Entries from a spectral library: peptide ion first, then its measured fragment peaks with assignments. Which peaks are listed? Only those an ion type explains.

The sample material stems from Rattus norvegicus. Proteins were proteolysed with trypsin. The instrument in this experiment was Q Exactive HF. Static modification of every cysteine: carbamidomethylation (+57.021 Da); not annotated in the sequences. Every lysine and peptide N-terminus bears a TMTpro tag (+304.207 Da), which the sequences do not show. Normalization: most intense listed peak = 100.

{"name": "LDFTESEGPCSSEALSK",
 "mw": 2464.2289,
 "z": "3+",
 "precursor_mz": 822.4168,
 "mz_array": [120.08,155.08,199.07,217.08,230.10,258.09,305.21,315.11,345.12,418.30,451.32,533.33,538.35,651.44,680.39,722.47,763.43,781.44,851.52,882.49,892.47,910.48,938.55,969.52,979.51,997.52,1025.58,1098.56,1108.55,1126.56,1165.57,1183.58,1282.66],
 "intensity_array": [5,8,4,6,9,13,10,10,6,12,57,23,100,51,24,47,13,27,18,7,13,56,16,4,18,32,13,10,26,65,14,71,7],
 "label": ["immonium F","internal-GP","internal-ES-H2O","internal-ES","internal-PC-CO","internal-PC","tag ion","internal-GPC","internal-PCS","b1","y1","b2","y2","y3","b3","y4","b4-H2O","b4","y5","a5","b5-H2O","b5","y6","a6","b6-H2O","b6","y7","a7","b7-H2O","b7","b8-H2O","b8","y9"]}
Posterior probability: 99%

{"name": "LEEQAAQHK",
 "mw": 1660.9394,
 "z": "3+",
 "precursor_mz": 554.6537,
 "mz_array": [110.07,200.10,240.10,258.11,305.21,390.30,418.30,451.32,547.34,570.37,588.38,648.39,676.38,698.43,699.41,716.44,770.45,776.45,787.47,804.44,847.48,858.51,875.48,918.52,946.52,1046.58,1074.58,1115.61,1211.62,1244.65,1661.94],
 "intensity_array": [53,4,6,5,22,4,29,73,50,6,100,8,72,6,32,9,4,8,18,64,5,9,53,4,36,5,22,5,4,5,24],
 "label": ["immonium H","internal-QA","internal-EQ-H2O","internal-EQ","tag ion","a1","b1","y1","b2","y2-H2O","y2","a3","b3","y3-H2O","y3-NH3","y3","y4-NH3","a4","y4","b4","a5","y5","b5","a6","b6","a7","b7","y7","b8","y8","precursor"]}
Posterior probability: 99%

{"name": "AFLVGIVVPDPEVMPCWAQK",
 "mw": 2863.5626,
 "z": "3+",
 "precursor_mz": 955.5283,
 "mz_array": [120.08,213.09,227.10,258.09,305.21,326.17,348.26,376.25,439.18,444.17,451.32,523.32,538.25,562.35,579.38,636.40,650.42,669.29,735.47,792.49,836.49,877.58,905.58,996.53,1004.65,1093.58,1103.72,1224.62,1315.80,1549.78,1761.86],
 "intensity_array": [8,7,13,9,6,17,7,7,13,3,24,11,12,4,15,37,19,6,34,100,15,8,59,6,49,81,37,19,4,9,6],
 "label": ["immonium F","internal-PD","internal-PE","internal-PC","tag ion","internal-PEV","a1","b1","internal-PDPE","internal-PCW","y1","b2","internal-PDPEV","y2-NH3","y2","b3","y3","internal-PDPEVM","b4","b5","y4","a6","b6","y5","b7","y6","b8","y7","b10","y10","y12"]}
Posterior probability: 99%

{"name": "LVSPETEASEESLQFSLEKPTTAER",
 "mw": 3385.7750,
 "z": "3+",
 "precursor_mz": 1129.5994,
 "mz_array": [175.12,305.21,390.30,418.30,517.37,604.40,674.35,830.50,931.54,1042.57,1060.58,1106.65,1131.62,1200.64,1218.66,1235.69,1348.78,1545.75,1563.77,1582.88,1710.94,1824.02,1911.05,2040.09,2327.20,2557.30,2713.45,2765.37,2783.39,2852.42,2951.47,2969.49,3386.78],
 "intensity_array": [7,9,5,17,18,19,23,8,6,6,11,15,15,5,6,8,7,3,3,16,11,5,9,5,5,5,7,3,17,3,4,8,100],
 "label": ["y1","tag ion","a1","b1","b2","b3","y6","b5","b6","b7-H2O","b7","y7","b8","b9-H2O","b9","y8","y9","b12-H2O","b12","y11","y12","y13","y14","y15","y18","y20","b19","y22-H2O","y22","y23-H2O","y24-H2O","y24","precursor"]}
Posterior probability: 99%